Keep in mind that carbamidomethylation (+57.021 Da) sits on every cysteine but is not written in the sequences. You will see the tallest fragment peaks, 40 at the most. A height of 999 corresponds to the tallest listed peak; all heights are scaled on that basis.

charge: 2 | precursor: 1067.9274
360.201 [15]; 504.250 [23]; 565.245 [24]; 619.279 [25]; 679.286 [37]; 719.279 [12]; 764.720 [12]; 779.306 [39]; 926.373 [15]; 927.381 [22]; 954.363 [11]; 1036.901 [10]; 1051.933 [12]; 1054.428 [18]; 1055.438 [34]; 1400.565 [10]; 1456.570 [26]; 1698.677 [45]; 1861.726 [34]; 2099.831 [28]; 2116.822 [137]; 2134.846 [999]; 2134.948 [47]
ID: CLYQNGGCQQFCDGSGQR
Probability correct: 99%
Molecular formula: C84H127N29O31S3
Calculated mass: 2133.8415 Da
Backbone bonds with an ion: 10 of 17
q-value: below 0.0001
Protein match: Coagulation factor VIIi (f7i, A0A8D0AW39)
Position in protein: 146-163
Neutral mass: 2133.840 Da
Order taken from the database: C1-L2, G6-Q9, G14-S15, G16-R18
Peak annotations: 360.201 [y3]; 504.250 [y5]; 565.245 [b4]; 619.279 [y6]; 679.286 [b5]; 719.279 [b6-17]; 779.306 [y7]; 926.373 [y8]; 1054.428 [y9]; 1456.570 [y13]; 1698.677 [y15]; 1861.726 [y16]; 2134.846 [prec]

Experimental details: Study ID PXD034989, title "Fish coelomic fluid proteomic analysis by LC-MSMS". The protease here was trypsin. Instrument | timsTOF Pro.